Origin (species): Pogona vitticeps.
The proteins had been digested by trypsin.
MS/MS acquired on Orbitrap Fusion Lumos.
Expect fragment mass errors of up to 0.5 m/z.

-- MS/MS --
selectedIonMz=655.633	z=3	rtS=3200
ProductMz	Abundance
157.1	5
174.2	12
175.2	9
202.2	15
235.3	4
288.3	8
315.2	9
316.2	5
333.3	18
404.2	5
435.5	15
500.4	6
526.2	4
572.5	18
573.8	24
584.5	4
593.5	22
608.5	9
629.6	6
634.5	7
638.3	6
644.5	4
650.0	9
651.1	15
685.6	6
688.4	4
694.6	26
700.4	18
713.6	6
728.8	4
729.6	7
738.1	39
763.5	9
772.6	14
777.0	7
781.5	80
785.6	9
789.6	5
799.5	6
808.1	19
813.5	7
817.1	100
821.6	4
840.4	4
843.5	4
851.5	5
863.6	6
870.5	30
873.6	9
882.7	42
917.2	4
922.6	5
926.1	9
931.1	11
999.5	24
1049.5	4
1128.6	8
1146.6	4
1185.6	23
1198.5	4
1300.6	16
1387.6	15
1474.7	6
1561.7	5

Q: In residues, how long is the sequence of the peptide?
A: 18 residues.

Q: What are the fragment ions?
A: y2 +LR 288.3 | y4 +HF 572.5 | y5 +Q 700.4 | y6 +L 813.5 | y7 +G 870.5 | y8 +E 999.5 | y8++ 500.4 | y9 +E 1128.6 | y10 +G 1185.6 | y10++ 593.5 | y11 +D 1300.6 | y11++ 651.1 | y12 +S 1387.6 | y12++ 694.6 | y13 +S 1474.7 | y13++ 738.1 | y14 +S 1561.7 | y14++ 781.5 | y15++ +A 817.1 | y16++ +M 882.7 | y17++ +S 926.1 | b2 +NS 202.2 | b4 +MA 404.2 | y1-H2O 157.1 | y14-H2O++ 772.6 | y15-H2O++ 808.1 | y16-H2O++ 873.6 | b3-H2O 315.2 | b14-H2O++ 688.4 | a2 174.2 | b3 or b7++ 333.3 | precursor-H2O+++ 650.0

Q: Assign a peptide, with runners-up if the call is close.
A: NSMASSSDGEEGLQHFLR
Probability: 99%